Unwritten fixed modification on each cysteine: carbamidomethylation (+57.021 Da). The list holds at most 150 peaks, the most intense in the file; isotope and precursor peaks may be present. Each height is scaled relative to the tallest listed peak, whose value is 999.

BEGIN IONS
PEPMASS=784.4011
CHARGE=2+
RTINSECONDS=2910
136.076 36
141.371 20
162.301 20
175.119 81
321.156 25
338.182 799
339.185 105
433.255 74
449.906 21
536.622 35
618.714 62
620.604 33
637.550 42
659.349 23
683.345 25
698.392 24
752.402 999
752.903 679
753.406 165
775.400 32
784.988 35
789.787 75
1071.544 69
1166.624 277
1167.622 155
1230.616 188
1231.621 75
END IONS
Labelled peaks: y(1) +R = 175.119, y(2) +Y = 338.182, b(3) +YIR = 433.255, b(5) +PE = 659.349, b(10) = 1230.616, y(2)-NH3 = 321.156, y(9)-CH4SO = 1071.544, b(10)-CH4SO = 1166.624, p-CH4SO²⁺ = 752.402, p-H2O²⁺ = 775.400, int. PEM(ox)PIV = 683.345, immonium Y = 136.076, y(2) isotope = 339.185, p-CH4SO²⁺ isotope = 752.903, p-CH4SO²⁺ 2nd isotope = 753.406, b(10)-CH4SO isotope = 1167.622, b(10) isotope = 1231.621
Best candidate: YIRPEM(ox)PIVDYR - 90%
Mods: oxidation on M6; Theoretical neutral mass: 1566.7864 Da; Explained intensity: 91%; Bonds covered: 4 of 11; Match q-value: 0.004; Source protein: Apoptosis-enhancing nuclease (Aen, Q9CZI9); Organism: Mus musculus; Neutral mass: 1566.788 Da; Stretches of unproven order: Y1-R3, P4-E5, M6-D10

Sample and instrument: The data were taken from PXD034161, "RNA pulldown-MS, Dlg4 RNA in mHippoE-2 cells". The biological source of the sample is Mus musculus. Experimental condition: strain: mHippoE-2; material: hippocampal cell line lysate; extract: RNA pulldown, streptavidin-agarose, biotin elution. Protein cleavage by trypsin. Spectra were acquired on Q Exactive HF.